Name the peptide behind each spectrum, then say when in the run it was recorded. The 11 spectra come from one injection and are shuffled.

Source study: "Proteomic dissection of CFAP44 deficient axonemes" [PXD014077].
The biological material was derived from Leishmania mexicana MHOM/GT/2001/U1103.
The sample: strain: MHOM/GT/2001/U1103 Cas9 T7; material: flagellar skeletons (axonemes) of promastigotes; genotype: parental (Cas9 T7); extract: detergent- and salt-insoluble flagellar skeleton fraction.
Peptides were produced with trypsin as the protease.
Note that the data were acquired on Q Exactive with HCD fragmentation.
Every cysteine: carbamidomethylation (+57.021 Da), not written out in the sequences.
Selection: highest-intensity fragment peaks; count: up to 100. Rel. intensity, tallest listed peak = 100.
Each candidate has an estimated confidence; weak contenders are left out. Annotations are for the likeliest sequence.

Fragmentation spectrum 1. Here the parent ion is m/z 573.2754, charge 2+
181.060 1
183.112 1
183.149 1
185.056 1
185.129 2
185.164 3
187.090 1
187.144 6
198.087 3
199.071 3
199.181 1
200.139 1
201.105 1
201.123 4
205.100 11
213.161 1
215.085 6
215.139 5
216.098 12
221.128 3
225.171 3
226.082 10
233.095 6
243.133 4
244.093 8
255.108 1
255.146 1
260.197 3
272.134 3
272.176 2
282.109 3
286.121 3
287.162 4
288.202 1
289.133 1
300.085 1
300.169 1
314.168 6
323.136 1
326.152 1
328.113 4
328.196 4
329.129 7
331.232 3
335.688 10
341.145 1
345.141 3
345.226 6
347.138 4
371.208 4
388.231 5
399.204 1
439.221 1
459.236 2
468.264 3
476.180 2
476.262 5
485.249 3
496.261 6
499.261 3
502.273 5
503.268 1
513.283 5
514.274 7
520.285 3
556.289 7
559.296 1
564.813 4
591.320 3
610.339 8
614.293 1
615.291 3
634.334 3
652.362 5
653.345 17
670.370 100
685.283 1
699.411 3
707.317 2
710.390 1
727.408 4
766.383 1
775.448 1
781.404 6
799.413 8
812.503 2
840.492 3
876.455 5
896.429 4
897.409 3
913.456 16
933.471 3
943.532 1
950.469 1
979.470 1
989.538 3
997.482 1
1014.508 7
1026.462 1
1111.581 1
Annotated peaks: y2 288.202, y3 345.226, y4 476.262, y5++ 287.162, y6 670.370, y6++ 335.688, y7 799.413, y8 913.456, y9 1014.508, b2 233.095, b3 347.138, b4 476.180, y3-NH3 328.196, y4-NH3 459.236, y5-NH3 556.289, y6-NH3 653.345, y7-H2O 781.404, y8-NH3 896.429, y9-NH3 997.482, b2-H2O 215.085, b3-H2O 329.129, a2 205.100, internal TN-H2O 198.087, internal TN 216.098, internal NE-H2O 226.082, internal NE 244.093, internal PMG 286.121, internal NEP-H2O 323.136, internal PPM 326.152, internal NEP 341.145, internal TNE 345.141, internal PMGL 399.204, internal PPMGL 496.261
Candidate sequences:
1. MTNEPPMGLR	secure, 99%
Likely interfering peptide: RLLEGSAIMR, charge 2, m/z 573.32; its peaks: y6 634.334, b7 727.408, b8 840.492, y8 876.455, y9 989.538
Elution time: 34.8 minutes

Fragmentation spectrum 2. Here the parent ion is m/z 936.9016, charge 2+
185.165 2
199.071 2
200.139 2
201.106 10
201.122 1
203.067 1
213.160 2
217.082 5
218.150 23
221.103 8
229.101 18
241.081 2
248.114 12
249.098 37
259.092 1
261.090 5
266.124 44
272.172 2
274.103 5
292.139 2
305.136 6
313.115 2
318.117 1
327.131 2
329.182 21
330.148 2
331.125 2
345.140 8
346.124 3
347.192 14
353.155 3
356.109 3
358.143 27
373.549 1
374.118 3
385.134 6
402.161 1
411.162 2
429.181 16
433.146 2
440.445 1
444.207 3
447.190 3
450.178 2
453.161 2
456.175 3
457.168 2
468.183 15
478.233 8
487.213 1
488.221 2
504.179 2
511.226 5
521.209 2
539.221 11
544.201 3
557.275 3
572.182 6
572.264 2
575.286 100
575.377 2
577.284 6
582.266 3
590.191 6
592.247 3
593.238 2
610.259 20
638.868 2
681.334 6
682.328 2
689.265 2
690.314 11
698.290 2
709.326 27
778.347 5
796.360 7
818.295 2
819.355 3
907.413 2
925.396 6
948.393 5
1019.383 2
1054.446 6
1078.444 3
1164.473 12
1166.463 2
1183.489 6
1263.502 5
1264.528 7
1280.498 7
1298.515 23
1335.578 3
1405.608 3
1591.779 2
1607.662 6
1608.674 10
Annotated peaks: y2 218.150, y3 347.192, y4 478.233, y5 575.286, y6 690.314, y7 819.355, y8 948.393, y10 1164.473, y13 1405.608, y15 1607.662, b2 266.124, b3 353.155, b4 468.183, b5 539.221, b6 610.259, b7 709.326, b8 796.360, b9 925.396, b10 1054.446, b11 1183.489, b11++ 592.247, b12 1298.515, b13++ 698.290, y2-H2O 200.139, y2-NH3 201.122, y3-H2O 329.182, y5-H2O 557.275, b2-H2O 248.114, b2-NH3 249.098, b4-H2O 450.178, b5-H2O 521.209, b6-NH3 593.238, b8-H2O 778.347, b11-NH3 1166.463, b12-H2O 1280.498, a5 511.226, a6 582.266, a7 681.334, internal SE-H2O 199.071, internal PM-CO 201.106, internal SD 203.067, internal SE 217.082, internal PM 229.101, internal EE-H2O 241.081, internal EE 259.092, internal ME 261.090, internal SDA 274.103, internal QSD-H2O 313.115, internal QSD 331.125, internal SDAA 345.140, internal SEE 346.124, internal EED-H2O 356.109, internal PME 358.143, internal EED 374.118, internal QSDA 402.161, internal PMEA 429.181, y15 isotope 1608.674
Candidate sequences:
1. HQSDAAVSEEEDPMEAK	secure, 99%
Elution time: 24.6 minutes

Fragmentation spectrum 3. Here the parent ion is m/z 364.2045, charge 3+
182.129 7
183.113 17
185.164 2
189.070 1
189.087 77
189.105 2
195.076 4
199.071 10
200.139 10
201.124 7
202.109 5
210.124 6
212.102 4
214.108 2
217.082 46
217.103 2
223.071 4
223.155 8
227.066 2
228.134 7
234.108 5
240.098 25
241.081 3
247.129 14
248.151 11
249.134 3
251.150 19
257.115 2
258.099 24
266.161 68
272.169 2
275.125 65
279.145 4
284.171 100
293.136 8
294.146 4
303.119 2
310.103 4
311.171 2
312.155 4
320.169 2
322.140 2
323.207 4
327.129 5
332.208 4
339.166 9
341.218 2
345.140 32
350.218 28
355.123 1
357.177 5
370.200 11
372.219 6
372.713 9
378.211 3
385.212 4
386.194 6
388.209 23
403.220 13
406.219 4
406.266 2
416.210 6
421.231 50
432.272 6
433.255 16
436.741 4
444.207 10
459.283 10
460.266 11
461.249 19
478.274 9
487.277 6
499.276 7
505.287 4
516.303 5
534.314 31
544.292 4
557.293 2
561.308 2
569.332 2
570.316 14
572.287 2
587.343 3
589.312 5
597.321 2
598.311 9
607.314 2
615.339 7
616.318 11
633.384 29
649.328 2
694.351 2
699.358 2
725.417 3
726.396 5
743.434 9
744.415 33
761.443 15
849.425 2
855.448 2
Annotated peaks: y2 284.171, y3 421.231, y4 534.314, y5 633.384, y6 761.443, b2 201.124, b5 557.293, y2-H2O 266.161, y3-H2O 403.220, y4-H2O 516.303, y6-NH3 744.415, y6-NH3++ 372.713, y7-H2O++ 436.741, b2-H2O 183.113, b3-H2O 312.155, internal SEQ-H2O 327.129, internal EQV-H2O 339.166, internal QVL 341.218, internal SEQ 345.140, internal VLH 350.218, internal EQV 357.177, internal LHH 388.209, internal SEQV 444.207, internal QVLH 478.274, internal VLHH 487.277
Candidate sequences:
1. LSEQVLHHK	secure, 99%
Elution time: 17.5 minutes

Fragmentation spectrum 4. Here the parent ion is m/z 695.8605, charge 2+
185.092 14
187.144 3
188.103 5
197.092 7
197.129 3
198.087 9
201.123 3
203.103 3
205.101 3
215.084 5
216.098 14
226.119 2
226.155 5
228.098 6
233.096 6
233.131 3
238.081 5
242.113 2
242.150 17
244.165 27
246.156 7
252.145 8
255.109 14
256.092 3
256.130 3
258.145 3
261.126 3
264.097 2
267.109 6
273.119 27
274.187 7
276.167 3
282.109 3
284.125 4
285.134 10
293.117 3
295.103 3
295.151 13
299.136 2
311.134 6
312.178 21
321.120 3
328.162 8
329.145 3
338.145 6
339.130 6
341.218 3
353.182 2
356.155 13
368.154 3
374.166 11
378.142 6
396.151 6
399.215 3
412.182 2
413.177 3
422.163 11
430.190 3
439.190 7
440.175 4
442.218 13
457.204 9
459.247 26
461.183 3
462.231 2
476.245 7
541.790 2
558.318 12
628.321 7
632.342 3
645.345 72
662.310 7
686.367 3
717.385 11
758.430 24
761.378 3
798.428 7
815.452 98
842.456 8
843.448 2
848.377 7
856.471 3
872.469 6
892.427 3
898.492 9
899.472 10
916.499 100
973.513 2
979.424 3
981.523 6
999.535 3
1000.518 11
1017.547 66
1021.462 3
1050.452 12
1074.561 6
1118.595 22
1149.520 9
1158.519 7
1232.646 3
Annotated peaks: y2 312.178, y3 459.247, y4 558.318, y5 645.345, y6 758.430, y7 815.452, y8 916.499, y9 1017.547, y10 1118.595, y11 1232.646, b3 273.119, b4 374.166, y2-NH3 295.151, y3-NH3 442.218, y5-NH3 628.321, y7-NH3 798.428, y8-H2O 898.492, y8-NH3 899.472, y9-H2O 999.535, y9-NH3 1000.518, b3-H2O 255.109, b3-NH3 256.092, b4-H2O 356.155, b5-H2O 457.204, internal TT-H2O 185.092, internal NT-CO 188.103, internal NT-H2O 198.087, internal IS 201.123, internal TT 203.103, internal NT 216.098, internal GIS 258.145, internal FH 285.134
Candidate sequences:
1. TGNTTTGISVFHR	secure, 99%
Elution time: 34.2 minutes

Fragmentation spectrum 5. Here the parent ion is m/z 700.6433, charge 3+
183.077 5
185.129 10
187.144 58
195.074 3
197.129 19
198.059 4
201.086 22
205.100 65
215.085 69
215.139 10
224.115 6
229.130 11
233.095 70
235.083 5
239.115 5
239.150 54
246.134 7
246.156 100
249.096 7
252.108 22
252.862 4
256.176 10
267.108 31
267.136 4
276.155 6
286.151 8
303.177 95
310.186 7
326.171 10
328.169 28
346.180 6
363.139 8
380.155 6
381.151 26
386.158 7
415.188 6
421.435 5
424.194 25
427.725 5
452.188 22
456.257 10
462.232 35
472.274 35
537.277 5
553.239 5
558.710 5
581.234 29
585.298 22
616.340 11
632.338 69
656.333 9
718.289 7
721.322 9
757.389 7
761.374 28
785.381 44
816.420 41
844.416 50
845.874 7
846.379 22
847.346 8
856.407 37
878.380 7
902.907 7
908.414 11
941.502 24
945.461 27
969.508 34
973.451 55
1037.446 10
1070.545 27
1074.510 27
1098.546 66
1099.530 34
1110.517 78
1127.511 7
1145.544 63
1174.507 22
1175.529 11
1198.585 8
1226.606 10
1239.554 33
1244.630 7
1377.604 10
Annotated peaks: y2 246.156, y4 462.232, y6 632.338, y7 761.374, y8 908.414, y9 1037.446, y10 1174.507, b2 233.095, b3 346.180, y2-NH3 229.130, y8-CH4SO 844.416, y10-CH4SO 1110.517, y11-CH4SO 1239.554, b2-H2O 215.085, b3-H2O 328.169, a2 205.100, internal ENH-H2O 363.139, internal ENH 381.151, internal AENH 452.188
Candidate sequences:
1. MTIAENHEHEM(ox)EGLSEAR	secure, 99%
Likely interfering peptide: VRAEEAEALEQR, charge 2, m/z 700.86; its peaks: b2 256.176, y2 303.177, b4 456.257, b5 585.298, y5 616.340, b6 656.333, b7 785.381, y7 816.420, y8 945.461, y9 1074.510, b10 1098.546, y10 1145.544, b11 1226.606
Elution time: 22.8 minutes

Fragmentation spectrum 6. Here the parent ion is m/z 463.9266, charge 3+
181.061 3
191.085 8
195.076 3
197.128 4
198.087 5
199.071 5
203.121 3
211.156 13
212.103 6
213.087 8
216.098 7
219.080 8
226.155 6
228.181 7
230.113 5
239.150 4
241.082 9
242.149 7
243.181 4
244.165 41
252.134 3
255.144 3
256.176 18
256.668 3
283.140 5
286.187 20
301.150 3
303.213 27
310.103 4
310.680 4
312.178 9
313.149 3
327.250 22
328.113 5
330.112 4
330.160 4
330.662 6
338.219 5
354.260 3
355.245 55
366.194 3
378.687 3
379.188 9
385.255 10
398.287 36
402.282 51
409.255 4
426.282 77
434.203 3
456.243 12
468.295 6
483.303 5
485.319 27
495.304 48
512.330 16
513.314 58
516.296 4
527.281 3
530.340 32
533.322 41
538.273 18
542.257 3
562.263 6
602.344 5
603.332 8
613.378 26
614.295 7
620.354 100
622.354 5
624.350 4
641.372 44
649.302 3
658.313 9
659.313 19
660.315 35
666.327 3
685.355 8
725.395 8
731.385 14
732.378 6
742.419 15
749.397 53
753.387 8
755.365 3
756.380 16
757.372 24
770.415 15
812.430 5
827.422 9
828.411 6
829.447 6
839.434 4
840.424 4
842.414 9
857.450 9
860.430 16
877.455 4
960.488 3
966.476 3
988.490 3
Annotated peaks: y2 303.213, y3 402.282, y4 533.322, y5 620.354, y5++ 310.680, y6 749.397, y7 877.455, b2 256.176, b3 355.245, b4 426.282, b5 513.314, b6 641.372, b7 770.415, b8 857.450, b9 988.490, y2-NH3 286.187, y3-NH3 385.255, y4-NH3 516.296, y5-H2O 602.344, y5-NH3 603.332, y6-H2O 731.385, y6-H2O++ 366.194, y7-NH3 860.430, b2-NH3 239.150, b3-NH3 338.219, b4-NH3 409.255, b5-H2O 495.304, b6-NH3 624.350, b7-NH3 753.387, b8-H2O 839.434, b8-NH3 840.424, a2 228.181, a3 327.250, a4 398.287, a5 485.319, a6 613.378, a7 742.419, a8 829.447, a9 960.488, internal SM-CO 191.085, internal SQ-H2O 198.087, internal SQ 216.098, internal SM 219.080
Candidate sequences:
1. RVVASQESMVKR	secure, 99%
Elution time: 17.0 minutes

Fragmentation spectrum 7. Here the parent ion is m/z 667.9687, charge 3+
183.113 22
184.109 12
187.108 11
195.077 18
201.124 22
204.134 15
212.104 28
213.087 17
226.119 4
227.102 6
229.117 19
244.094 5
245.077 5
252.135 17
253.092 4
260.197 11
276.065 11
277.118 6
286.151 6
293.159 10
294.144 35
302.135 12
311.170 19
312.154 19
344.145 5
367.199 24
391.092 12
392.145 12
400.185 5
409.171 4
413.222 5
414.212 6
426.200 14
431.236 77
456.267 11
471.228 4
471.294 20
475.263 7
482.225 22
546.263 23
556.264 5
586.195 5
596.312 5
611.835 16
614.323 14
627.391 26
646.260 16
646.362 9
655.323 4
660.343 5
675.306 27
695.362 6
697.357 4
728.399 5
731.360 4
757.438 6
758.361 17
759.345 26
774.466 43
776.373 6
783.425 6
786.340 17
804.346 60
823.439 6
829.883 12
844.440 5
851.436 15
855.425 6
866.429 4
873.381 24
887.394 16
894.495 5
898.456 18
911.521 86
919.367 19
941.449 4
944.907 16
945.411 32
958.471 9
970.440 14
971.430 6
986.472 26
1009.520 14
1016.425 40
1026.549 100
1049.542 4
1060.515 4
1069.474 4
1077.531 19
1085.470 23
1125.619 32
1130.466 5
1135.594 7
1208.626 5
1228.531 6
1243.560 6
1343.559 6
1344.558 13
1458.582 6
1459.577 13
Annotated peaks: y3 431.236, y4 546.263, y5 675.306, y6 804.346, y7 919.367, y8 1016.425, y9 1130.466, y10 1243.560, y13++ 829.883, y14++ 887.394, y15++ 944.907, b2 229.117, b3 344.145, b6 759.345, b8 986.472, b13++ 786.340, y2-NH3 286.151, y3-H2O 413.222, y3-NH3 414.212, a2 201.124, a8 958.471, internal DDC 391.092, internal PDEED 586.195, y15++ isotope 945.411
Candidate sequences:
1. IDDCVRLNPDEEDQQR	secure, 99%
Elution time: 31.2 minutes

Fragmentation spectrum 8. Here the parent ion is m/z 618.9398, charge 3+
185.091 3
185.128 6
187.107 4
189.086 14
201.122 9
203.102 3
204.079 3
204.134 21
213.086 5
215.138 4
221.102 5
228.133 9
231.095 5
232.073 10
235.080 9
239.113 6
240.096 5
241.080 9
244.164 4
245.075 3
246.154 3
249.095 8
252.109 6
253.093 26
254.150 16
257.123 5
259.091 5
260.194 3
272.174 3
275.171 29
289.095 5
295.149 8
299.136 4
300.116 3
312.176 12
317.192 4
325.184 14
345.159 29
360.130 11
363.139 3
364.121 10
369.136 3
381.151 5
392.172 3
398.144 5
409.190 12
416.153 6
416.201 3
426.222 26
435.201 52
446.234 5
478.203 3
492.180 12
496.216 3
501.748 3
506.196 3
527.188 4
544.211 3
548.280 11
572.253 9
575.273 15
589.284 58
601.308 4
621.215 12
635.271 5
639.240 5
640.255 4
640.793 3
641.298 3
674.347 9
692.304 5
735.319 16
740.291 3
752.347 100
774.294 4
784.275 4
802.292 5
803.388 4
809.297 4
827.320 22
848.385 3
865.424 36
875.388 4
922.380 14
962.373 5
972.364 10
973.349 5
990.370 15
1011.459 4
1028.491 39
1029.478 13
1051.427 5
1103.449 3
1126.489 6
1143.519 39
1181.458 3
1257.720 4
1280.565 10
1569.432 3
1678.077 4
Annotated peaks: y2 312.176, y3 426.222, y4 589.284, y4++ 295.149, y5 752.347, y6 865.424, y7 1028.491, y8 1143.519, y8++ 572.253, y9 1280.565, y9++ 640.793, b2 189.086, b7 827.320, b8 990.370, b9 1103.449, y3-NH3 409.190, y5-NH3 735.319, y7-NH3 1011.459, y8-NH3 1126.489, y13-H2O++ 875.388, b3-H2O 300.116, b7-H2O 809.297, b8-H2O 972.364, b8-NH3 973.349, internal TE-CO 203.102, internal TE-H2O 213.086, internal TE 231.095, internal EE-H2O 241.080, internal NH 252.109, internal HD 253.093, internal EE 259.091, internal QHD 381.151, internal HDY 416.153, internal QHDY 544.211, y9++ isotope 641.298
Candidate sequences:
1. STEEQHDYIYYNHR	secure, 99%
Elution time: 24.2 minutes

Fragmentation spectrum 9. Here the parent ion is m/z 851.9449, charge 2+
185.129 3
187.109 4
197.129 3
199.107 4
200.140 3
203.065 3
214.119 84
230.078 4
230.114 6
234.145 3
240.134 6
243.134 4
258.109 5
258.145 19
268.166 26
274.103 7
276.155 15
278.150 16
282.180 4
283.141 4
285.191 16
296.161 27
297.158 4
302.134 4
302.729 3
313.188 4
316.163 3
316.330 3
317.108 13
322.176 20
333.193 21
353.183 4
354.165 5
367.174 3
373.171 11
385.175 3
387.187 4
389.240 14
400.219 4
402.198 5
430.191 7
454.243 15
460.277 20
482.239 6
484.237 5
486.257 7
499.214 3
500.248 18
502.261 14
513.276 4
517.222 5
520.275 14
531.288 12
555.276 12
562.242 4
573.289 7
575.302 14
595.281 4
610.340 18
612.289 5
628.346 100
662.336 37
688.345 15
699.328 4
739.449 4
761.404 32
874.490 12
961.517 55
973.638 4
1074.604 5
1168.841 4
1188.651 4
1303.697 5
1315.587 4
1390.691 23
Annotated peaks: y2 276.155, y3 389.240, y4 460.277, y5 575.302, y6 662.336, y7 761.404, y8 874.490, y9 961.517, y10 1074.604, y11 1188.651, y12 1303.697, y13 1390.691, b3 214.119, b4 313.188, b5 400.219, y2-H2O 258.145, a4 285.191, internal SDA 274.103, internal VSD 302.134, internal SDN 317.108, internal AVSD 373.171, internal SDAI 387.187, internal SDNI 430.191
Candidate sequences:
1. AAAVSDNISIVSDAIEK	secure, 99%
Elution time: 53.9 minutes

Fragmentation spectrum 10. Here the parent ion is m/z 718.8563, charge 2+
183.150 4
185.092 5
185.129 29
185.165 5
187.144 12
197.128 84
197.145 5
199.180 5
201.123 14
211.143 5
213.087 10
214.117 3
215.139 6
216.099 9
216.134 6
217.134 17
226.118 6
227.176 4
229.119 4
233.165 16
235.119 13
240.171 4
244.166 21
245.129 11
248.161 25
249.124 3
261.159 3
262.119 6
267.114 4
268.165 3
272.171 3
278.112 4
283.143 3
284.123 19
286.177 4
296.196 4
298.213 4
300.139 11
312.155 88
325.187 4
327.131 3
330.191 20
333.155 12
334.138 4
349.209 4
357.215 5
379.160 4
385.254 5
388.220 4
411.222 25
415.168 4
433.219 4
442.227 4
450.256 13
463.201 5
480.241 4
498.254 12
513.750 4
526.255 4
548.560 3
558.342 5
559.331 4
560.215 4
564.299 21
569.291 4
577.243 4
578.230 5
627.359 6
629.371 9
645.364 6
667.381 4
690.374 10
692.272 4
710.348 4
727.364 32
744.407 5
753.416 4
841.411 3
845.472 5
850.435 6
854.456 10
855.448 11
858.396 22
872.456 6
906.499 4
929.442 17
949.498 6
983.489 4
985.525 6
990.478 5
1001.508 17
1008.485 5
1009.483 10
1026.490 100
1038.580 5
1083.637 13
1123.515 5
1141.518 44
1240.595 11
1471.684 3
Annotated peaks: y2 248.161, y3 349.209, y4 450.256, y5 564.299, y6 727.364, y7 858.396, y8 929.442, y9 1026.490, y9++ 513.750, y10 1141.518, y11 1240.595, b2 197.128, b3 296.196, b4 411.222, b7 710.348, y9-H2O 1008.485, y10-H2O 1123.515, internal DPA 284.123, internal PAM 300.139, internal PVD 312.155, internal YNT 379.160, internal PAMY 463.201, internal PAMYN 577.243
Candidate sequences:
1. VPVDPAMYNTTTK	secure, 99%
Likely interfering peptide: HPLPLSPSDGIAITALASYTK, charge 3, m/z 718.06; its peaks: b2 235.119, y4 498.254, b5 558.342, y5 569.291, y7 753.416, y8 854.456, b10 1001.508, y10 1038.580
Elution time: 67.3 minutes

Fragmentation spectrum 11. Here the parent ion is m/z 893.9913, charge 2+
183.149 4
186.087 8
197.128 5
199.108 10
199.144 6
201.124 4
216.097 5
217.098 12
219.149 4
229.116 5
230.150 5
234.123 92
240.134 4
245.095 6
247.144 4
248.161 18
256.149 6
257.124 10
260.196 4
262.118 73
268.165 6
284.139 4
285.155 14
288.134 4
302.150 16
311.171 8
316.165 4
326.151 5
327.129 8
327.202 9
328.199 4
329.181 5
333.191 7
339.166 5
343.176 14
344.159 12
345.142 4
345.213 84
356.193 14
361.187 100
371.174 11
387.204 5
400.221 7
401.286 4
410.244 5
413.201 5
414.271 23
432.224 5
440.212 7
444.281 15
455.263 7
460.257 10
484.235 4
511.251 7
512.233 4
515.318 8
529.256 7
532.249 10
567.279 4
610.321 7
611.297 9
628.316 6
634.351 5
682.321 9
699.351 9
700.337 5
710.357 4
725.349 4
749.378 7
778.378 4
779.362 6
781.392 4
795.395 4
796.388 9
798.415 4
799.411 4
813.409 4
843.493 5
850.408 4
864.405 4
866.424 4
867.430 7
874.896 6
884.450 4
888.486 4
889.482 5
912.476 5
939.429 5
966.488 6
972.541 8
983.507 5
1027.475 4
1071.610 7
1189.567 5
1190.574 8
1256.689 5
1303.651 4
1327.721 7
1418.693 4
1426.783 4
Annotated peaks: y2 248.161, y3 345.213, y4 444.281, y5 515.318, y8 843.493, y9 972.541, y10 1071.610, y12 1256.689, y13 1327.721, y14 1426.783, b2 262.118, b3 361.187, b4 460.257, y2-H2O 230.150, y3-H2O 327.202, b2-NH3 245.095, b3-H2O 343.176, b3-NH3 344.159, b7-NH3 699.351, b8-NH3 798.415, a2 234.123, a3 333.191, internal AN 186.087, internal VP 197.128, internal PT 199.108, internal VV 199.144, internal VE-CO 201.124, internal NT 216.097, internal FV-CO 219.149, internal VE 229.116, internal FV 247.144, internal ANA 257.124, internal AVP 268.165, internal VAN 285.155, internal NTL-H2O 311.171, internal ENT-H2O 327.129, internal NTL 329.181, internal ENT 345.142, internal VANA 356.193, internal NTLA 400.221, b8-NH3 isotope 799.411
Candidate sequences:
1. NFVVANAVENTLAVPTK	secure, 99%
Elution time: 61.3 minutes